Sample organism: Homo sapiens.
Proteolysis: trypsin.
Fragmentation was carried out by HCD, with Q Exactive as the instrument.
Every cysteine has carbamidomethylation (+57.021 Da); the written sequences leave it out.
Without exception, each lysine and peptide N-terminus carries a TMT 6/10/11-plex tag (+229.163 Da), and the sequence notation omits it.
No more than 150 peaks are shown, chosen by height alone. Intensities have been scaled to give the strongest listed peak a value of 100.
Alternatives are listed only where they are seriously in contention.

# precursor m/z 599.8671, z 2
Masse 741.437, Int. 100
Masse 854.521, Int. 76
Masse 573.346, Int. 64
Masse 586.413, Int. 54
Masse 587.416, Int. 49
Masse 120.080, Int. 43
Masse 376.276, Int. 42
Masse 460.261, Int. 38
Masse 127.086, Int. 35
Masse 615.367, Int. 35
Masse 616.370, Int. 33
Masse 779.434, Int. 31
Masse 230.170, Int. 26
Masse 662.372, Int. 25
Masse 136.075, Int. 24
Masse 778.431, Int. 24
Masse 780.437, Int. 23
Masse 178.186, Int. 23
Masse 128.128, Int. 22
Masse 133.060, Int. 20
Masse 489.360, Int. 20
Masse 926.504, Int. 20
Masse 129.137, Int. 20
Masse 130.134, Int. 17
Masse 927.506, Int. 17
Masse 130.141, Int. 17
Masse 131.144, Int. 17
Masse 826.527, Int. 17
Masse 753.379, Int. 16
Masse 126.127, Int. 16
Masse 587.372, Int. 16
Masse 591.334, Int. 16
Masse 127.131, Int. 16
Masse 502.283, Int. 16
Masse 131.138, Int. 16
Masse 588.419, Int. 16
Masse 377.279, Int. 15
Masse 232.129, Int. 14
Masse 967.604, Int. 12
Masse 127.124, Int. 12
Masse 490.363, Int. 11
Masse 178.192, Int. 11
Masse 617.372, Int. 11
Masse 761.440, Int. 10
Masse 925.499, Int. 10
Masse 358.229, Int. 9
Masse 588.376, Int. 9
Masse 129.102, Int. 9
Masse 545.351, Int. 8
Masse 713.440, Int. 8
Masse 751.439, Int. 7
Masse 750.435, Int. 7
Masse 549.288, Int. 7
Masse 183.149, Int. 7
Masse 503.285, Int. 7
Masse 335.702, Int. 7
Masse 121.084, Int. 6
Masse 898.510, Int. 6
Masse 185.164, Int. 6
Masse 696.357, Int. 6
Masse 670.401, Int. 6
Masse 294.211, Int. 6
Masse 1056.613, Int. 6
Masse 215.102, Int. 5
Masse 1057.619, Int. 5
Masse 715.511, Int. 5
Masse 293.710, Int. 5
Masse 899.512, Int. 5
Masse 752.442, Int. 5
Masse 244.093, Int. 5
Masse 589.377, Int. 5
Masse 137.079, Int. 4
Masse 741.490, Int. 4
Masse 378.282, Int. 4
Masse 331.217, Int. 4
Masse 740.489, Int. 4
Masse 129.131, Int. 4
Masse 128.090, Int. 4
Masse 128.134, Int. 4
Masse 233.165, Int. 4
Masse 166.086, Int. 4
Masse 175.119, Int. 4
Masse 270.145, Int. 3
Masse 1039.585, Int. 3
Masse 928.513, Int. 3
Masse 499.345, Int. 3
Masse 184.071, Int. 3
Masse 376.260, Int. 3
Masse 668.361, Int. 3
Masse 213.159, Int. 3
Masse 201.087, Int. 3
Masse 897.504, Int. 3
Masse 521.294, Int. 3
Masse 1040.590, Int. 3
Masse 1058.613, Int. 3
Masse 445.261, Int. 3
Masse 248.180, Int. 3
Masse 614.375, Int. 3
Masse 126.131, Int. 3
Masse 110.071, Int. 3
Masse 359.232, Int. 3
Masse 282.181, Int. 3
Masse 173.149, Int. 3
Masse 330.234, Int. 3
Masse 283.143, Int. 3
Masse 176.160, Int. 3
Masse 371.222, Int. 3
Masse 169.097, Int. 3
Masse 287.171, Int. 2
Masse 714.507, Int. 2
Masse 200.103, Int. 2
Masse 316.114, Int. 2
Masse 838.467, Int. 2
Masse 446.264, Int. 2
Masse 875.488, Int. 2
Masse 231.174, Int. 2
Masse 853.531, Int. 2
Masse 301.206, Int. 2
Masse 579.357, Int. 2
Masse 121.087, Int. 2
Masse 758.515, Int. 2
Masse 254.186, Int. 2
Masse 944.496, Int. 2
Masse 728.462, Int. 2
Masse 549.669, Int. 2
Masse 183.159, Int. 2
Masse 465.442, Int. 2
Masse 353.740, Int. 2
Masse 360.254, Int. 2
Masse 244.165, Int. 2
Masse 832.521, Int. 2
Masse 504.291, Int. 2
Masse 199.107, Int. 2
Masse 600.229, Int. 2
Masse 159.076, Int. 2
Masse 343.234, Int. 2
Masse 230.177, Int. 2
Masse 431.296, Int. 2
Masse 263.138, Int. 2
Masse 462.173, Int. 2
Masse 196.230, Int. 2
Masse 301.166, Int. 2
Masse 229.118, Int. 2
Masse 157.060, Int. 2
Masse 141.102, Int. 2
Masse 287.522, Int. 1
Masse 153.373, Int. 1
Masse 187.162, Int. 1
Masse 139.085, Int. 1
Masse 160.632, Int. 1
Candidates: {"TEIPALLVN": 0.99}
Elemental formula: C52[13C]4H96N11[15N]O16
Theoretical neutral mass: 1197.7172 Da
Mass error: +2.1 ppm
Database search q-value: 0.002
Protein match: Nuclear receptor-interacting protein 2 (NRIP2, Q9BQI9)
Protein positions: 155-163
Species: Homo sapiens
Neutral mass: 1197.720 Da
Termini: one end was not made by the enzyme
Peak annotations: 126.127 [reporter], 126.131 [reporter], 127.124 [reporter], 127.131 [reporter], 128.128 [reporter], 128.134 [reporter], 129.131 [reporter], 129.137 [reporter], 130.134 [reporter], 130.141 [reporter], 131.138 [reporter], 131.144 [reporter], 133.060 [y(1)], 215.102 [y(2)-NH3], 230.170 [tag ion], 231.174 [tag ion 13C], 232.129 [y(2)], 282.181 [int. IPA], 331.217 [b(1)], 460.261 [b(2)], 545.351 [a(3)], 573.346 [b(3)], 670.401 [b(4)], 713.440 [a(5)], 741.437 [b(5)], 826.527 [a(6)], 854.521 [b(6)], 967.604 [b(7)]